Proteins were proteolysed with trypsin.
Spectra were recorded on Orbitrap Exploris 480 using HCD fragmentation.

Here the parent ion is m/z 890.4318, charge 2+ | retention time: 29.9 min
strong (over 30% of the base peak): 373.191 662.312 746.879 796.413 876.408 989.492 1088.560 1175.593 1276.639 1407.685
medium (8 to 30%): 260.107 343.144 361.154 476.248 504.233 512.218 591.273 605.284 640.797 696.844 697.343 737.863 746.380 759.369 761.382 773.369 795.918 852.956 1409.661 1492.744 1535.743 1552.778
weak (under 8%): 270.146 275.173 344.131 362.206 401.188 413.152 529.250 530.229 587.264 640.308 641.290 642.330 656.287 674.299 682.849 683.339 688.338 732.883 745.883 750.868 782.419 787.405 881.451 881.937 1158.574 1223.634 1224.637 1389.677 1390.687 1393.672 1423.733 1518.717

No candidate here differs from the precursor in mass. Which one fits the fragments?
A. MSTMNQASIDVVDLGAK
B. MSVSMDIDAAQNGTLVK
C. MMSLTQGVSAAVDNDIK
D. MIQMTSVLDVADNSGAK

(D)
Match counts for b and y ions: 1 for A, 1 for B, 1 for C and 16 for D.

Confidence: high
Marked peaks: 260.107 int QM; 275.173 y3; 343.144 int QMT-H2O; 361.154 int QMT; 362.206 y4; 373.191 b3; 476.248 y5; 504.233 b4; 587.264 b5-H2O; 591.273 y6; 605.284 b5; 662.312 y7; 674.299 b6-H2O; 759.369 y15-H2O^2+; 761.382 y8; 773.369 b7-H2O; 876.408 y9; 989.492 y10; 1088.560 y11; 1158.574 y12-NH3; 1175.593 y12; 1276.639 y13; 1389.677 y14-H2O; 1390.687 y14-H2O isotope; 1407.685 y14; 1518.717 y15-NH3; 1535.743 y15